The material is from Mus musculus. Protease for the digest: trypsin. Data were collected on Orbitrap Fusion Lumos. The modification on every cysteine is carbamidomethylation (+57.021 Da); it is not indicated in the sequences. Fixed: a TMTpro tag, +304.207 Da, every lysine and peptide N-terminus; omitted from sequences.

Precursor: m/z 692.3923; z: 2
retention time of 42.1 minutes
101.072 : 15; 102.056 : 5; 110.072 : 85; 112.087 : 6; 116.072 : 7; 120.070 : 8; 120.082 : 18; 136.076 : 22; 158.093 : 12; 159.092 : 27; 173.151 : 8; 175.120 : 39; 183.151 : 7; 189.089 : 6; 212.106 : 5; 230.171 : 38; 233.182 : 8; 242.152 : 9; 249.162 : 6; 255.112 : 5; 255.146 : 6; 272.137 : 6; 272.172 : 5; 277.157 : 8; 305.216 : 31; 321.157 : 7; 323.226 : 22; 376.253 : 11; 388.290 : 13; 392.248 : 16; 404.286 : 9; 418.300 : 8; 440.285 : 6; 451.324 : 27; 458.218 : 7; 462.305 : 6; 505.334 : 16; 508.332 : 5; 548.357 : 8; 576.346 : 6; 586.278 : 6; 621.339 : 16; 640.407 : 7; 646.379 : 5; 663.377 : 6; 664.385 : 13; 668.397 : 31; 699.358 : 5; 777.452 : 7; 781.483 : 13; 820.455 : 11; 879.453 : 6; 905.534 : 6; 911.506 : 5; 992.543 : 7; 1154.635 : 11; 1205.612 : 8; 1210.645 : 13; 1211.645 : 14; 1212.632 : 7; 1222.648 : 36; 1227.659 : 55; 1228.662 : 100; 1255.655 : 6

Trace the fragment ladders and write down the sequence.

Precursor m/z = 692.3923, charge = 2+, neutral mass = 1382.770 Da.

From a start of water plus a proton (19.018), the y ions read from the C-terminal end:
y1 175.120: +156.102 = R
y 879.453: +704.333 = an unresolved gap
y 992.543: +113.090 = L/I
Interval from the last y ion to the full peptide (MH+): 391.23 = S with the terminal +304.21

b series read N-terminus first; origin at a proton (1.007):
b1 392.248: +391.241 = S with the terminal +304.21
b2 505.334: +113.086 = L/I
b3 668.397: +163.063 = Y
b4 781.483: +113.086 = L/I

From b 781.483, y 175.120 and the neutral mass: 428.18 = an unresolved gap

Combined: SLYL{428.18}R. These steps give only the mass of each gap. L is written for L/I.

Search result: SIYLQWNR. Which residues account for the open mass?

The gap of 428.18 is QWN, calculated 428.181.
Peptide mass: 1382.763 Da (calculated).

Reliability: 98%
Fragment annotation: 175.12 is y1, 879.45 is y6, 992.54 is y7, 392.25 is b1, 505.33 is b2, 668.40 is b3, 781.48 is b4, 158.09 is y1-NH3, 272.14 is y2-NH3, 458.22 is y3-NH3, 586.28 is y4-NH3, 699.36 is y5-NH3, 640.41 is a3, 101.07 is imm(Q), 112.09 is imm(R-NH3), 136.08 is imm(Y), 159.09 is imm(W), 305.22 is tag ion